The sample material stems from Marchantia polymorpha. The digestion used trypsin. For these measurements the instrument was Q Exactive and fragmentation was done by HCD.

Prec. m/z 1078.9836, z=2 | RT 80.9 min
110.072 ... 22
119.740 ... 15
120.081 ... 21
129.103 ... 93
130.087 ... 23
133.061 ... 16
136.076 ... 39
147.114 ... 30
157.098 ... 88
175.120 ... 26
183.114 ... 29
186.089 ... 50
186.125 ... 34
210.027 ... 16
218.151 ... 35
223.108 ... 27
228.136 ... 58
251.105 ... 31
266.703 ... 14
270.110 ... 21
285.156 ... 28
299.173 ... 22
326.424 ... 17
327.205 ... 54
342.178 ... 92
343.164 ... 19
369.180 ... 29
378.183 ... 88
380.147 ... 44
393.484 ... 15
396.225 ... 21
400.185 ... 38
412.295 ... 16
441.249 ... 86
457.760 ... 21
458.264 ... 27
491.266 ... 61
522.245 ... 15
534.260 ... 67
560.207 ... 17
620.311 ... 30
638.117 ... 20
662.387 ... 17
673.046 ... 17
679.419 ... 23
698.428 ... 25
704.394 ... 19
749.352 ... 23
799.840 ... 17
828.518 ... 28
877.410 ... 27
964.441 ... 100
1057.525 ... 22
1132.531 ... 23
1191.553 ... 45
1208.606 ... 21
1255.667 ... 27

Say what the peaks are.
147.114 = y1+; 218.151 = y2+; 378.183 = y3+; 491.266 = y4+; 620.311 = y5+; 749.352 = y6+; 877.410 = y7+; 964.441 = y8+; 157.098 = b1+; 228.136 = b2+; 342.178 = b3+; 441.249 = b4+; 130.087 = y1-NH3+; 129.103 = a1+; 186.089 = int. AN; 223.108 = int. SY-CO; 251.105 = int. SY; 285.156 = int. ANV; 400.185 = int. ANVD; 136.076 = imm Y

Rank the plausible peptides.
(carb)-IANVDC(cam)SYNLSQEELC(cam)AK
Confidence: probable, 90%